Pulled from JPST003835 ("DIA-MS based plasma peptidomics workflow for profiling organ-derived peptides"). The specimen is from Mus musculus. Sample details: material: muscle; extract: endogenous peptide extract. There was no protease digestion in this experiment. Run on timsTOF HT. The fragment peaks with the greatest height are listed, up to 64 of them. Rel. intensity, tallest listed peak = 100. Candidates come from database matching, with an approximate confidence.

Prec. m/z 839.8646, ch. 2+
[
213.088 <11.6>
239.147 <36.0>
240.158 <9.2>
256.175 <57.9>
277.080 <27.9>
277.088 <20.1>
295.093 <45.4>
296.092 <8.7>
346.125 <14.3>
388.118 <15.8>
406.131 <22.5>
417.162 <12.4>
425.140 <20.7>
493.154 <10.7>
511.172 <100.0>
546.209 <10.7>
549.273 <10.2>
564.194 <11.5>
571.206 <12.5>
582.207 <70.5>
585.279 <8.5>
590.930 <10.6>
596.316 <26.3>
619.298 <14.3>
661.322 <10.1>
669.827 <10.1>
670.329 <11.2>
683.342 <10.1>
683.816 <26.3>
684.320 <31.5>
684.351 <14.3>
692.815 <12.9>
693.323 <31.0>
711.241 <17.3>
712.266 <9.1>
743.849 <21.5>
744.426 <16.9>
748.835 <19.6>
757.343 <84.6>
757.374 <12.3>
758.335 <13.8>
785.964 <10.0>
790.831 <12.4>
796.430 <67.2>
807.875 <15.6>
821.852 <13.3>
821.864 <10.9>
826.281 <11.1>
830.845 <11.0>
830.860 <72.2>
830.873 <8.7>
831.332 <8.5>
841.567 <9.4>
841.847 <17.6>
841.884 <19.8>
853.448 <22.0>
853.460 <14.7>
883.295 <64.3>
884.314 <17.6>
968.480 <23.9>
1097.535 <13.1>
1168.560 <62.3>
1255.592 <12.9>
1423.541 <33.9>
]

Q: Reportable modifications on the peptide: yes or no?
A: Yes. What should be reported: oxidation on M15.

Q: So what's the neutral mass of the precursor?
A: From (m/z − 1.00728) × 2 we get 1677.715 Da.

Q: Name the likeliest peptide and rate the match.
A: VRPQDSIGDEASEEM[Oxidation] [near certain, 99%]

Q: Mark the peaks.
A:
mz,ion
239.147,b2-NH3
256.175,b2
277.088,y2-H2O
295.093,y2
346.125,internal SEE
406.131,y3-H2O
417.162,internal EASE
493.154,y4-H2O
511.172,y4
549.273,b10++
564.194,y5-H2O
582.207,y5
596.316,b5
619.298,b12-H2O++
683.342,b6
683.816,b13-H2O++
684.320,b13-NH3++
692.815,b13++
711.241,y6
748.835,b14-NH3++
757.343,b14++
796.430,b7
826.281,y7
830.860,p-H2O++
853.448,b8
883.295,y8
968.480,b9
1097.535,b10
1168.560,b11
1255.592,b12
1423.541,y13

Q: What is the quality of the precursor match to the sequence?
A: By calculation the m/z is 839.8649, which means an error of -0.3 ppm.